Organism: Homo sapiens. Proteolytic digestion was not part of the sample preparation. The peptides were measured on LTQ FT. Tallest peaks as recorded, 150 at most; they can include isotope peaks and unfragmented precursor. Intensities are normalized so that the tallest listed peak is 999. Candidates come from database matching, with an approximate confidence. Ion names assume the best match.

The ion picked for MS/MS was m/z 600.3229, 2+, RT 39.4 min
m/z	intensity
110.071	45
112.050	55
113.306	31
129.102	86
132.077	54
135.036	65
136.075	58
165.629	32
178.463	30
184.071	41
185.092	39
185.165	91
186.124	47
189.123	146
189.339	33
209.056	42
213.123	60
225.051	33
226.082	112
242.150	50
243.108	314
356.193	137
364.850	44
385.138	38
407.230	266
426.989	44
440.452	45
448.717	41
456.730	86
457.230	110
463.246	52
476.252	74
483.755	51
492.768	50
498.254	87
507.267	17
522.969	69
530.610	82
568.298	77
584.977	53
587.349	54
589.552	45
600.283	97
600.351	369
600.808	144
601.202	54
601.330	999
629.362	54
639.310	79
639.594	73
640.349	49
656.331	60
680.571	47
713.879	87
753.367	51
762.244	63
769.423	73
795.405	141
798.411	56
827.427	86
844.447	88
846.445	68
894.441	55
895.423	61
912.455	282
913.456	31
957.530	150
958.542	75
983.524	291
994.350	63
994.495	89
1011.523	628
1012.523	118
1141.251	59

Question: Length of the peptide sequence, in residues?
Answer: The peptide has 11 residues.

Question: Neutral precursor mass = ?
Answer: First m/z − 1.00728, then × 2: 1198.631 Da.

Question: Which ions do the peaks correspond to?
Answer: y2 +IG 189.123; y6 587.349; y8 +QE 844.447; y9 +L 957.530; b2 +NQ 243.108; b3 +L 356.193; b7 798.411; b8 +N 912.455; b8²⁺ 456.730; b9 +V 1011.523; y8-NH3 827.427; b2-NH3 226.082; b8-H2O 894.441; b8-NH3 895.423; b9-NH3 994.495; a9 983.524; internal GK 186.124; internal QL 242.150; b8 M+1 913.456; b9 M+1 1012.523

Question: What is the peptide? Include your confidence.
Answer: NQLQEGKNVIG
Confidence: confident

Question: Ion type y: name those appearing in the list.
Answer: y2, y6, y8 and y9.

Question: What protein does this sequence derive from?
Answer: Transgelin-2 (TAGLN2, P37802), residues 165 to 175.

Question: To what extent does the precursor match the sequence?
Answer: The error is +0.5 ppm, given a calculated m/z of 600.3226.

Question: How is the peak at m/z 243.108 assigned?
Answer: The ion b2 accounts for m/z 243.108: the first 2 residues (NQ), charge 1+.